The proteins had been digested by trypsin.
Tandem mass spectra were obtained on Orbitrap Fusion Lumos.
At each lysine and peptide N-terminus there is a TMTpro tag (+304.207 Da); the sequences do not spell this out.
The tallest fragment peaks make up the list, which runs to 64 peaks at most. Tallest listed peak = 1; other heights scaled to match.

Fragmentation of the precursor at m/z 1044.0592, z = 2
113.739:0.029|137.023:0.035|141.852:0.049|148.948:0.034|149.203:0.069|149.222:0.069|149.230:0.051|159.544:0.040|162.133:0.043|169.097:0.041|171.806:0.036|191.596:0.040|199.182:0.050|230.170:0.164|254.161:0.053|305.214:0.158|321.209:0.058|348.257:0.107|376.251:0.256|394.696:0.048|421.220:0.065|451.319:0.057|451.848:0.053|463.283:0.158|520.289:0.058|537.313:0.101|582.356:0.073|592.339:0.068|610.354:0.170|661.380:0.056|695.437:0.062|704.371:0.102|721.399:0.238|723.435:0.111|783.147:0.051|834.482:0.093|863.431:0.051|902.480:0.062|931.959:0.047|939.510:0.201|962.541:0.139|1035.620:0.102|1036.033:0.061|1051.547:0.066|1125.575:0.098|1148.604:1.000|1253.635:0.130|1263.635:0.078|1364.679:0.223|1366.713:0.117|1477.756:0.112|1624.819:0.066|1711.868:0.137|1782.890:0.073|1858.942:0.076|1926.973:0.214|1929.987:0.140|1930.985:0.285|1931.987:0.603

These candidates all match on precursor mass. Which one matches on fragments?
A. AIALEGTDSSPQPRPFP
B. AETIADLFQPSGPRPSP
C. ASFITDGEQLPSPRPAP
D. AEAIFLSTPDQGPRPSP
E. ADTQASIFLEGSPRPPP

Candidate C, ASFITDGEQLPSPRPAP. The matched b and y ions number 2 for A, 3 for B, 19 for C, 3 for D and 2 for E.

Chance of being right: 0.99
Fragment annotation:
* 537.313 = y5
* 721.399 = y7 +PS
* 834.482 = y8 +L
* 962.541 = y9 +Q
* 1148.604 = y11 +GE
* 1263.635 = y12 +D
* 1364.679 = y13 +T
* 1477.756 = y14 +I
* 1624.819 = y15 +F
* 1711.868 = y16 +S
* 376.251 = b1 +A
* 463.283 = b2 +S
* 610.354 = b3 +F
* 723.435 = b4 +I
* 939.510 = b6 +TD
* 1125.575 = b8 +GE
* 1253.635 = b9 +Q
* 1366.713 = b10 +L
* 902.480 = b14 2+
* 169.097 = y2-H2O
* 520.289 = y5-NH3
* 704.371 = y7-NH3
* 592.339 = b3-H2O
* 348.257 = a1
* 582.356 = a3
* 695.437 = a4
* 254.161 = PR internal
* 305.214 = whole tag